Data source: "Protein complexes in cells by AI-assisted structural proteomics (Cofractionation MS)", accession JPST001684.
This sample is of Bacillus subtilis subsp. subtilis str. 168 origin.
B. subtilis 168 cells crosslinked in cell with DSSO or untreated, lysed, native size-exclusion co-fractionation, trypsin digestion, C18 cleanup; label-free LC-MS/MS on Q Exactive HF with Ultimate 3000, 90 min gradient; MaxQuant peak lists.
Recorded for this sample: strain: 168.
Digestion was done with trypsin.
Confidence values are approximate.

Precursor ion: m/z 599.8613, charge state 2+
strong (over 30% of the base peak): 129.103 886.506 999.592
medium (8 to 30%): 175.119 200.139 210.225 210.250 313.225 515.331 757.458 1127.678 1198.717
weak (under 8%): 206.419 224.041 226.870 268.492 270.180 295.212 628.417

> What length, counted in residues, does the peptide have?
The peptide has 11 residues.

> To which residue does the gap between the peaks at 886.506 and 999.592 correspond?
Subtraction gives 113.086, which matches the residue mass of leucine or isoleucine (L/I) (113.084).

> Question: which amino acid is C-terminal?
R, arginine.

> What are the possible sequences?
AKLEELGLGLR
Assignment confidence: confident
Alternatives: none

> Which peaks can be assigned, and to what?
y1 175.119
b2 200.139
b3-H2O 295.212
b3 313.225
y5 515.331
y6 628.417
y7 757.458
y8 886.506
y9 999.592
y10 1127.678
precursor 1198.717

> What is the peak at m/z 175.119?
The peak at m/z 175.119 comes from y1, that is, the last residue (R), charge 1+.

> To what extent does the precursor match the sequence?
Calc. m/z 599.8613, error -0.1 ppm.

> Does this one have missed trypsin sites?
The number of missed sites is 1: after K2.

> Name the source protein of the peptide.
DNA-directed RNA polymerase subunit alpha (rpoA, P20429), residues 301 to 311.